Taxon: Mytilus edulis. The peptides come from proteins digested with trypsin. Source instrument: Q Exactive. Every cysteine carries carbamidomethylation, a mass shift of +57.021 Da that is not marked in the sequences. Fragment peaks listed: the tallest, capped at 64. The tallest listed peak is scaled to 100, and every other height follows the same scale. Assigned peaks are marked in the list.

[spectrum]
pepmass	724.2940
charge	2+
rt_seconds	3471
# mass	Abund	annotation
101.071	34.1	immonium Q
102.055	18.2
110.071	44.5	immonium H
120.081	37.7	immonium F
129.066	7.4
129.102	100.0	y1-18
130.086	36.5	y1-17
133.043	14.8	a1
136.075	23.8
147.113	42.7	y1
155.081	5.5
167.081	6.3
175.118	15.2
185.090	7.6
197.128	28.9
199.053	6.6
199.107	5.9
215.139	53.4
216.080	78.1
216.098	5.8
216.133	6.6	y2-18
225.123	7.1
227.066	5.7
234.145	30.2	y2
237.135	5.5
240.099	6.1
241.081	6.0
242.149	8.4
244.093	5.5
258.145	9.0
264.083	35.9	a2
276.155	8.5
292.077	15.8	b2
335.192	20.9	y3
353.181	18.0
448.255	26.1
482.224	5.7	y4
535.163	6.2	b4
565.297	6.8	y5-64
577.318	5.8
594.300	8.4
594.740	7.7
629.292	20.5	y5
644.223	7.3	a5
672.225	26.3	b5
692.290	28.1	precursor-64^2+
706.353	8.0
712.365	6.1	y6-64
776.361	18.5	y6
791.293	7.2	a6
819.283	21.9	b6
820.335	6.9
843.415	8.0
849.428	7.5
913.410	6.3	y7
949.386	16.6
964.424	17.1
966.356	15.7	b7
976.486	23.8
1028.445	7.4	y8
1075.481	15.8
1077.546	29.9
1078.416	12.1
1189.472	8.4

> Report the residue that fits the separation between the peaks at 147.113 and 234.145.
The separation is 87.032, consistent with serine (S) at residue mass 87.032.

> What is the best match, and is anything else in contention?
CMQDHFFM(ox)TSK
Posterior probability: 99%
Alternative assignments: none in contention

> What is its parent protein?
NADH dehydrogenase [ubiquinone] 1 beta subcomplex subunit 7 (MEDL_20828, A0A8S3REY0), residues 419 to 429 (other genes whose proteins hold it: 1).

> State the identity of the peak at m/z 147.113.
For m/z 147.113, the assignment is y1: the last residue (K), charge 1+.

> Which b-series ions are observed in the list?
b2, b4, b5, b6 and b7.

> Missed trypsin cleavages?
None present.